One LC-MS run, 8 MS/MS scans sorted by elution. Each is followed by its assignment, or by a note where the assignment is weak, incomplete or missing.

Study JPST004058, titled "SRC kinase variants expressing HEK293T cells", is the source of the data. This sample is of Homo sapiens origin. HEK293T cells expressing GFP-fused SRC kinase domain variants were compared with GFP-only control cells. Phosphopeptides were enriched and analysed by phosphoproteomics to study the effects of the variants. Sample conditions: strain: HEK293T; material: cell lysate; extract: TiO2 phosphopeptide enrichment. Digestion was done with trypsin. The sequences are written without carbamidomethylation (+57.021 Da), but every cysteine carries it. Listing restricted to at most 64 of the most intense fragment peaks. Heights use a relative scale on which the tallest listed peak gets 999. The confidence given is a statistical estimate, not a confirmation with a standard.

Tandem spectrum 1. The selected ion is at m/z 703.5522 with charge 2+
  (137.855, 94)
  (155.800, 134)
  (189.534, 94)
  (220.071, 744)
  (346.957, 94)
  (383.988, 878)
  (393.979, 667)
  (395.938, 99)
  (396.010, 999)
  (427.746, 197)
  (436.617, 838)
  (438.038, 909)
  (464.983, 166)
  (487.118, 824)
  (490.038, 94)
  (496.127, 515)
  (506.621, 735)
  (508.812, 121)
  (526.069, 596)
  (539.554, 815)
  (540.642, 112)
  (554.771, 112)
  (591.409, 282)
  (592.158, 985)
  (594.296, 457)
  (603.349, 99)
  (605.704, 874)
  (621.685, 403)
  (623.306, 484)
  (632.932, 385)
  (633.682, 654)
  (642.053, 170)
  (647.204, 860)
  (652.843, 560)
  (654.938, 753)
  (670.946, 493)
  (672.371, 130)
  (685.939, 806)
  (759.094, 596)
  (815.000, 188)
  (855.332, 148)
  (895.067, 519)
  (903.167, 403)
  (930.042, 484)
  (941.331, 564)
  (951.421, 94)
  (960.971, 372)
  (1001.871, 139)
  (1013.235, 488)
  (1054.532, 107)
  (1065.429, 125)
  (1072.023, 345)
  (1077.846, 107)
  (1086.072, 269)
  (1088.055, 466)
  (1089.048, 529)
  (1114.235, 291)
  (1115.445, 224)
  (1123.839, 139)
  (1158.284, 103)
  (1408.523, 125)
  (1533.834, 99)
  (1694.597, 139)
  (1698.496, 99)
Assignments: no ion series assigned
Leading candidate: none found

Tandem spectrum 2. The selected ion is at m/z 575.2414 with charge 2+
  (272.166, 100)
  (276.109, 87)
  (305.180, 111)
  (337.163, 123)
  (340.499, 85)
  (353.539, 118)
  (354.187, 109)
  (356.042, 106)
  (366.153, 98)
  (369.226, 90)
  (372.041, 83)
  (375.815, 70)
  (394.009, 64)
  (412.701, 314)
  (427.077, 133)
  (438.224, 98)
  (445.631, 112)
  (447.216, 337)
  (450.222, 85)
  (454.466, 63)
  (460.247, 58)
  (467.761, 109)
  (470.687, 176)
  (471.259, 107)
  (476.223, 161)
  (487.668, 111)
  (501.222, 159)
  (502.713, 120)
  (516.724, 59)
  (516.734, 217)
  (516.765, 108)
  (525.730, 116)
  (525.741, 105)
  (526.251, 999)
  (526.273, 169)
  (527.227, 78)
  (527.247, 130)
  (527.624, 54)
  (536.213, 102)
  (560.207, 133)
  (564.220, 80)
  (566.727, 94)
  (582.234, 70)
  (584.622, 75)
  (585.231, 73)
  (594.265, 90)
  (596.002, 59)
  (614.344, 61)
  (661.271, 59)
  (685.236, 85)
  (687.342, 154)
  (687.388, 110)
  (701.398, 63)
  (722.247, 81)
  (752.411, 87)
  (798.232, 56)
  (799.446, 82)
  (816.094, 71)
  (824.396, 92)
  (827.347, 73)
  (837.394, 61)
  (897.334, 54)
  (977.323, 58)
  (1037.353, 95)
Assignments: {"y4": 471.259, "y6": 687.342, "y7": 824.396, "y7++": 412.701, "y8-H3PO4++": 447.216, "parent-H3PO4++": 526.251, "parent-NH3++": 566.727}
Leading candidate: TGS(+79.97)HSEPQAR
Estimated confidence: 0.25
Competing matches: T(+79.97)GSHSEPQAR (0.05); something else (0.70)
Localization is not certain.

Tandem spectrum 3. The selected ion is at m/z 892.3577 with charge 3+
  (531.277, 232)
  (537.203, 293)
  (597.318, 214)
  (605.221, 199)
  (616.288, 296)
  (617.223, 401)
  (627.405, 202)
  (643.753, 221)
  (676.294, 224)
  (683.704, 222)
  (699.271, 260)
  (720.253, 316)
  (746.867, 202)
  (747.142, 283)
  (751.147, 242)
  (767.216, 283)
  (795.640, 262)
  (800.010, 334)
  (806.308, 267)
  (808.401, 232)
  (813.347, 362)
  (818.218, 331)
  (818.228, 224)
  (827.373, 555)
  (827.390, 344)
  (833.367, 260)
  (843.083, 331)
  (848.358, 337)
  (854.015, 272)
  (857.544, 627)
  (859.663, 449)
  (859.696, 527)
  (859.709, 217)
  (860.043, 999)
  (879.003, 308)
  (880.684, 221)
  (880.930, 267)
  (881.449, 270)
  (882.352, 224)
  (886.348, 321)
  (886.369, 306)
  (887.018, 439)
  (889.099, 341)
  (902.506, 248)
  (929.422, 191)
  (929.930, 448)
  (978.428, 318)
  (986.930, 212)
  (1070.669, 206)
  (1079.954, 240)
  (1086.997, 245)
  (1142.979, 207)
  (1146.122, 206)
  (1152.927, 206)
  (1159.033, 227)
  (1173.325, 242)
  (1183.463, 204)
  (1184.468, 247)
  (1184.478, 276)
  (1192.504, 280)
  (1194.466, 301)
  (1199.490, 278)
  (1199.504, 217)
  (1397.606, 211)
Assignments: no ion series assigned
Leading candidate: no confident match

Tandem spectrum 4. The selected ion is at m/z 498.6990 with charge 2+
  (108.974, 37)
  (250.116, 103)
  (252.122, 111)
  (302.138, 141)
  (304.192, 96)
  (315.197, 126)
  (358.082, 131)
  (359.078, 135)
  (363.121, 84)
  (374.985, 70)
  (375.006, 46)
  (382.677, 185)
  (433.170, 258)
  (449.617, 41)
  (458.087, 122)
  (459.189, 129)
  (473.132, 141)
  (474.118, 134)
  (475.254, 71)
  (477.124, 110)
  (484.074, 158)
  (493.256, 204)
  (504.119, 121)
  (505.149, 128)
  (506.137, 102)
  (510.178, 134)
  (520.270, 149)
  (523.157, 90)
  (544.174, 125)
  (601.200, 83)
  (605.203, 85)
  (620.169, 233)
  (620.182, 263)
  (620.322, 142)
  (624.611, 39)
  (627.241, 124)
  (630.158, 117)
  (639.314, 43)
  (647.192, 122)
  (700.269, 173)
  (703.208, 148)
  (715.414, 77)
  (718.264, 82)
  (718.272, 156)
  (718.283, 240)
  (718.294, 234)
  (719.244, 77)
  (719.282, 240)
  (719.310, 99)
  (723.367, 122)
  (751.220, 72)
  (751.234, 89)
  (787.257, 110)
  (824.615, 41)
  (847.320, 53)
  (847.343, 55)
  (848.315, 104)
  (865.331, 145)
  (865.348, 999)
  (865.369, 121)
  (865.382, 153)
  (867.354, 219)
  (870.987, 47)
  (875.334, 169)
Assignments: no ion series assigned
Leading candidate: unknown

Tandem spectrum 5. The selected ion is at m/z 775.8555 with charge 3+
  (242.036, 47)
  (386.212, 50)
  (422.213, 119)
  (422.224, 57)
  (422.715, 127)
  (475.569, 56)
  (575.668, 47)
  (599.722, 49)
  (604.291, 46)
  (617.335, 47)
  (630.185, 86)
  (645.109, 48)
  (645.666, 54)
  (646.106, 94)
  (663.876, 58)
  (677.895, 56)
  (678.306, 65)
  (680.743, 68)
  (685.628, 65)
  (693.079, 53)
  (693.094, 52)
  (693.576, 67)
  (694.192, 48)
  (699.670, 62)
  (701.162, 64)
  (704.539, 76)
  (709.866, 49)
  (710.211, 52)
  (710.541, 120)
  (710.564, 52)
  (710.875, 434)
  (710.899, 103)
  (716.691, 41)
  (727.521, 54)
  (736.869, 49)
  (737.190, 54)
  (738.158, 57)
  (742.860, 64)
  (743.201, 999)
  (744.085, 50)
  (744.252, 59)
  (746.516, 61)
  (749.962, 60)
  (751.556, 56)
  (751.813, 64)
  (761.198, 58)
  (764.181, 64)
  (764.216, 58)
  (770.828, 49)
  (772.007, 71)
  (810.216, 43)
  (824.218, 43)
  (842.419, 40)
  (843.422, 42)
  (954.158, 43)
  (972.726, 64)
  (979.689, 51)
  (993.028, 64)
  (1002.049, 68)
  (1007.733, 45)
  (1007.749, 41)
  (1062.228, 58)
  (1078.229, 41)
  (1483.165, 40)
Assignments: no ion series assigned
Leading candidate: unassigned

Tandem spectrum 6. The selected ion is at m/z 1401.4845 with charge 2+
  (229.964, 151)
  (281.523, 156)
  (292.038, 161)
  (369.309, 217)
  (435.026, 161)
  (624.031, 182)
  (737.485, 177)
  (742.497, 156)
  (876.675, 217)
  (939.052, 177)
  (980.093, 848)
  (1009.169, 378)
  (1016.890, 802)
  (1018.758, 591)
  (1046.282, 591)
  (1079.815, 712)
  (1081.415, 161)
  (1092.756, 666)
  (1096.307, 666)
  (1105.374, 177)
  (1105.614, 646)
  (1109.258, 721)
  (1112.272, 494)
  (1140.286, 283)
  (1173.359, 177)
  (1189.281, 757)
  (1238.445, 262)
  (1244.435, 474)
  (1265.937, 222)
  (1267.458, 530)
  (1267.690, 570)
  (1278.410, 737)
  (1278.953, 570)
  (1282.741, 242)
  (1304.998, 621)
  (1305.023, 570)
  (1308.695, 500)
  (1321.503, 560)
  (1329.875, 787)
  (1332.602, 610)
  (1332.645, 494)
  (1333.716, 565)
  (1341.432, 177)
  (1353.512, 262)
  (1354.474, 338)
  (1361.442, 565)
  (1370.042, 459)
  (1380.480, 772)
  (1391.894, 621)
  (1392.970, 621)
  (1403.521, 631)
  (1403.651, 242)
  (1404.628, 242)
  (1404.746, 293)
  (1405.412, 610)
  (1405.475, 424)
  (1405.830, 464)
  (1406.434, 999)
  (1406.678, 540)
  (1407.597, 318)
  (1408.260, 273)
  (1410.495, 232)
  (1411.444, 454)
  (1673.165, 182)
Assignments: no ion series assigned
Leading candidate: not identified

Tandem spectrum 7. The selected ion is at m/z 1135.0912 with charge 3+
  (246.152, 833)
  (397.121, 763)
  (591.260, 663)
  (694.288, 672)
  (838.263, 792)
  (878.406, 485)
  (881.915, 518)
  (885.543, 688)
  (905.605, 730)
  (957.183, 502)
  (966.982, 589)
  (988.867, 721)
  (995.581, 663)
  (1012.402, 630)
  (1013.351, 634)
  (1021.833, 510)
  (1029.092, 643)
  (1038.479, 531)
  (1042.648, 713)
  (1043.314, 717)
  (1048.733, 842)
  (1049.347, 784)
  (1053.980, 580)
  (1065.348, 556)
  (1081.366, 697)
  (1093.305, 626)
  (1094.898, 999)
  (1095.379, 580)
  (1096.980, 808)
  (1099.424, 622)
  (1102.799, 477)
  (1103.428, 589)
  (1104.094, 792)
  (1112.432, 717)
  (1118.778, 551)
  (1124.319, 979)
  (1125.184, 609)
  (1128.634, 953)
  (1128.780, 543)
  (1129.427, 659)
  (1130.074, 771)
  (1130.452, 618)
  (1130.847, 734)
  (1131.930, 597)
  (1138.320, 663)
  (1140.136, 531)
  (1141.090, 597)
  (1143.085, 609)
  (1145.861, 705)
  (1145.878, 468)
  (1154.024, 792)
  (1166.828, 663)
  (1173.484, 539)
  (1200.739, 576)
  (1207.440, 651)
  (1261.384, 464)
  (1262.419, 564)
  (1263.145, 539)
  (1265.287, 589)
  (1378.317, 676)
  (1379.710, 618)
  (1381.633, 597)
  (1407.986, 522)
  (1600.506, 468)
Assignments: no ion series assigned
Leading candidate: unassigned

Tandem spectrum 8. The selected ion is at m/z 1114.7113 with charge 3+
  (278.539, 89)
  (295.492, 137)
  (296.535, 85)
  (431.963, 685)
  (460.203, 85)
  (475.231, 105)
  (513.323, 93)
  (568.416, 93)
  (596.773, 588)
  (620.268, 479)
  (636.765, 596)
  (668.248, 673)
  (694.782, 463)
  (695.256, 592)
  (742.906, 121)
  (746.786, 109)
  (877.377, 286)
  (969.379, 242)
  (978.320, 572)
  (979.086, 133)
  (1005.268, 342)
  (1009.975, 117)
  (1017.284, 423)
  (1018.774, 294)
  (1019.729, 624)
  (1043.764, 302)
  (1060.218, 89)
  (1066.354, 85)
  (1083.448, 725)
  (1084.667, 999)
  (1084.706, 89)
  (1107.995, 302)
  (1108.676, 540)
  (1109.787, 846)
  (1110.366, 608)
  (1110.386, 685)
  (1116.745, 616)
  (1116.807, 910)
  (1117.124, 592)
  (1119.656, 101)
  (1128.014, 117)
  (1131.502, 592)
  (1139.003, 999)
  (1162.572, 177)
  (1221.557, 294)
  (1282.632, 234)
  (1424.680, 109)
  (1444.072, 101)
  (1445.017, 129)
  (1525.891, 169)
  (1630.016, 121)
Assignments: no ion series assigned
Leading candidate: no reliable match